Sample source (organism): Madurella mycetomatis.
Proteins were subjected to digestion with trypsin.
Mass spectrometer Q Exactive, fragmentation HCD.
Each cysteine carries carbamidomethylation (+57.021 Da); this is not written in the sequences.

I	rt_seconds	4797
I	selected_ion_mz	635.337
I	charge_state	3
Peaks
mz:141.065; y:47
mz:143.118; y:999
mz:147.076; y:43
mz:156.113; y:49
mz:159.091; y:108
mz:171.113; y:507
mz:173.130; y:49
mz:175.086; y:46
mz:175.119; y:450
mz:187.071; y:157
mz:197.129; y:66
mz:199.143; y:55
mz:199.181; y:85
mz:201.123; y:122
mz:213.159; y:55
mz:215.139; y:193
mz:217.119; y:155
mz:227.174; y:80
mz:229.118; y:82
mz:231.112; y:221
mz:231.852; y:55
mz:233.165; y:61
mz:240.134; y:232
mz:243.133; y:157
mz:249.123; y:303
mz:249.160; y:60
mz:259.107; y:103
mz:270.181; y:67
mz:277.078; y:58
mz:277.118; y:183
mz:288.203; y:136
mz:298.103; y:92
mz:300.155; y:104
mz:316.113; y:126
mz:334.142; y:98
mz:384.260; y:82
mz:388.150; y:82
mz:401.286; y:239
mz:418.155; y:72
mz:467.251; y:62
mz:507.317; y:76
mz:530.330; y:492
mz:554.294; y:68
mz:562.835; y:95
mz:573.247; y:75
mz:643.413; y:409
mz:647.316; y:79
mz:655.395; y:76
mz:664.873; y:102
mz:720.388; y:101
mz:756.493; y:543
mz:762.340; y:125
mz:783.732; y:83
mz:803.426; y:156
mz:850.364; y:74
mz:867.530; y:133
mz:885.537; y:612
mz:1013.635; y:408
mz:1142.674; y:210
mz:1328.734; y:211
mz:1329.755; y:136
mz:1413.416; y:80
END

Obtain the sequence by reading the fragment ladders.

For the precursor at m/z 635.337 in charge state 3+, the neutral mass is 1902.989 Da.

y-ion ladder, read starting at the C-terminus, from H2O plus a proton (19.018):
y1 175.119: +156.101 = R
y2 288.203: +113.084 = L/I
y3 401.286: +113.083 = L/I
y4 530.330: +129.044 = E
y5 643.413: +113.083 = L/I
y6 756.493: +113.080 = L/I
y7 885.537: +129.044 = E
y8 1013.635: +128.098 = K
y9 1142.674: +129.039 = E
y? 1328.734: +186.060 = a gap that could be W, or A + D, or E + G
From the last y ion to the intact peptide (MH+): 575.26 = unidentified residues

Starting from a proton (1.007), the b series reads from the N-terminus:
b2 171.113: +170.106 = a gap that could be A + V, or G + L/I
b3 300.155: +129.042 = E

b 300.155 plus y 1328.734 differs from the neutral mass plus two protons by 276.11 = a gap that could be E + F

Putting the steps together: [gap 170.106]E[gap 276.11][gap 186.060]EKELLELLR. This is not a full sequence. Mass does not tell L from I, so L stands for either.

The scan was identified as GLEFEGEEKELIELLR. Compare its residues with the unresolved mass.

170.106 = GL (calculated 170.106)
276.11 = FE (calculated 276.111)
186.060 = GE (calculated 186.064)
Peptide mass: 1902.994 Da (calculated).

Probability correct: 99%
Ions assigned:
143.118 → a2
171.113 → b2
175.119 → y1
187.071 → internal EG
199.181 → internal LI-CO
215.139 → internal LE-CO
227.174 → internal LI
243.133 → internal LE
249.123 → internal EF-CO
259.107 → internal EF-H2O
277.118 → internal EF
288.203 → y2
298.103 → internal EGE-H2O
300.155 → b3
316.113 → internal EGE
334.142 → internal FEG
384.260 → y3-NH3
401.286 → y3
507.317 → y8^2+
530.330 → y4
562.835 → y9-H2O^2+
643.413 → y5
664.873 → y11^2+
720.388 → y12-H2O^2+
756.493 → y6
867.530 → y7-H2O
885.537 → y7
1013.635 → y8
1142.674 → y9
1328.734 → y11